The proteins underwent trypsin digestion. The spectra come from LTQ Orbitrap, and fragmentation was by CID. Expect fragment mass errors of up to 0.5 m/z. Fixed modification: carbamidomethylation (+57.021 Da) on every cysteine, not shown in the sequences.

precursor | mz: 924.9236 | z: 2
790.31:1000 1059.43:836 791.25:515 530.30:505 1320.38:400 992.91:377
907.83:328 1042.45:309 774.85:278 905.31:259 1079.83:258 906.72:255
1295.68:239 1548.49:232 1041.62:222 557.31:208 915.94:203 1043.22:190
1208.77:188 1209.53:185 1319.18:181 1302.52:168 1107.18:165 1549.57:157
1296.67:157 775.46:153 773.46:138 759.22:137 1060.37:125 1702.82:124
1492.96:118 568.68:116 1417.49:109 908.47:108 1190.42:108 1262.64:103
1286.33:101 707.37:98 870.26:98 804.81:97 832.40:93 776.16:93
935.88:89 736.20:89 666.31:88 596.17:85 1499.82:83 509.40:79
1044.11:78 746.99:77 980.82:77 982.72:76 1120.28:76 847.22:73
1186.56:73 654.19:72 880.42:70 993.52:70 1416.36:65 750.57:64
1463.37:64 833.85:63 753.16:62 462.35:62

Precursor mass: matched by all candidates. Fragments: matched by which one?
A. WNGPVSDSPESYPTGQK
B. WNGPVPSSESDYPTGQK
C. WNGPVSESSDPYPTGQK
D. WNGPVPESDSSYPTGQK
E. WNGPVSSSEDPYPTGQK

Answer: C, WNGPVSESSDPYPTGQK. Totals of matched b and y ions: 8 for A, 8 for B, 13 for C, 8 for D and 11 for E.

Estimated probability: 99%
Marked peaks:
ion	m/z
y5	530.30
y7	790.31
y8	905.31
y11	1208.77
y12	1295.68
y15	1548.49
y15(2+)	774.85
b10	1059.43
b13	1416.36
b16	1702.82
y7-17	773.46
b7-17	753.16
b10-17	1042.45
b12-17	1302.52
precursor-18(2+)	915.94
y7 M+1	791.25
b10 M+1	1060.37
y12 M+1	1296.67
y15 M+1	1549.57